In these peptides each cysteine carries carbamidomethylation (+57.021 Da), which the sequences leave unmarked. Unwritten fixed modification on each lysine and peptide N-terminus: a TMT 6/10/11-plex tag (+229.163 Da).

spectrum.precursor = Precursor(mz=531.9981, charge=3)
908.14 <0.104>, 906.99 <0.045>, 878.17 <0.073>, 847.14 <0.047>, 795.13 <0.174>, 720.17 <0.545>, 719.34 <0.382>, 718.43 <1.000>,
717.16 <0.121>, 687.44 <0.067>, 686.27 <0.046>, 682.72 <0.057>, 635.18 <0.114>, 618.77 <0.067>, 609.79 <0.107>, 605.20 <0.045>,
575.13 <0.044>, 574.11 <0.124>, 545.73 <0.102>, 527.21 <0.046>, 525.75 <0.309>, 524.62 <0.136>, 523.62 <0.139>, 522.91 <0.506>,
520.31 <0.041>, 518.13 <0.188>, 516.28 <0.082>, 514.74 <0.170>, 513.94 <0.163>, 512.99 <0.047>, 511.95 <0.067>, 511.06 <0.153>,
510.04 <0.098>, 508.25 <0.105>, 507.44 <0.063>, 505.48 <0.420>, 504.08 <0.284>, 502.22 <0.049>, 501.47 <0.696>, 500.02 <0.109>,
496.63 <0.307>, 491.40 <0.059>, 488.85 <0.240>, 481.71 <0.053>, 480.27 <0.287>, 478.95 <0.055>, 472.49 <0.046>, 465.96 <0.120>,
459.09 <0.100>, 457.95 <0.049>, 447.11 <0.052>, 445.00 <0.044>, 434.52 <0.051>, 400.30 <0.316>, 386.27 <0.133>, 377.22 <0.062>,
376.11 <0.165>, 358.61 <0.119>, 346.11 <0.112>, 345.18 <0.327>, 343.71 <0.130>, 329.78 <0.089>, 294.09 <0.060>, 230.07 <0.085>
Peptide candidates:
1) KVICMGAK, 99%
Modified residues: only the fixed ones
Elemental formula: C62[13C]12H131N14[15N]3O16S2
Theoretical neutral mass: 1592.9715 Da
Explained intensity: 23%
Protein match: Gamma-glutamylcyclotransferase (Ggct, Q9D7X8)
Residues: 141-148
Neutral mass: 1592.972 Da
Order not fixed by the main ion series: none
Labelled peaks: 376.11: y1 | 447.11: y2 | 635.18: y4 | 795.13: y5 | 908.14: y6 | 294.09: b1 2+ | 686.27: b2 | 343.71: b2 2+ | 400.30: b3 2+ | 480.27: b4 2+ | 545.73: b5 2+ | 574.11: b6 2+ | 609.79: b7 2+ | 504.08: y3 or y7 2+ | 525.75: precursor-H2O 3+

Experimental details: The sample was prepared from Mus musculus. Digest: trypsin. Precursor fragmentation: CID. MS2 resolution: low (0.5 m/z tolerance).